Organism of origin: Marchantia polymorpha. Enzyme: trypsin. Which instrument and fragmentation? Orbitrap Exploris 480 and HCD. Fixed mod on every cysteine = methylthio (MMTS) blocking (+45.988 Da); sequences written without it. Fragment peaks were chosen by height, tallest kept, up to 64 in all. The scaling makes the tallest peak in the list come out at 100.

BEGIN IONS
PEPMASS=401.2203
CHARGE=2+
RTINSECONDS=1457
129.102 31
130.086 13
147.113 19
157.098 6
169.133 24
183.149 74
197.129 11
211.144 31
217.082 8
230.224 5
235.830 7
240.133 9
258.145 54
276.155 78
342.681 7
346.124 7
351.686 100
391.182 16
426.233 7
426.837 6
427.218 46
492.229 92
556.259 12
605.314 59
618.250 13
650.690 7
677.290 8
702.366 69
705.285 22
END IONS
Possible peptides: {"VPITDEK": 0.99}
Molecular formula: C35H60N8O13
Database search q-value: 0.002
Order taken from the database: none
Peak labels: {"147.113": "y1", "276.155": "y2", "391.182": "y3", "492.229": "y4", "605.314": "y5", "702.366": "y6", "351.686": "y6++", "197.129": "b2", "129.102": "y1-H2O", "130.086": "y1-NH3", "258.145": "y2-H2O", "342.681": "y6-H2O++", "169.133": "a2", "183.149": "internal PI-CO", "211.144": "internal PI", "217.082": "internal TD", "346.124": "internal TDE", "427.218": "internal PITD", "556.259": "internal PITDE"}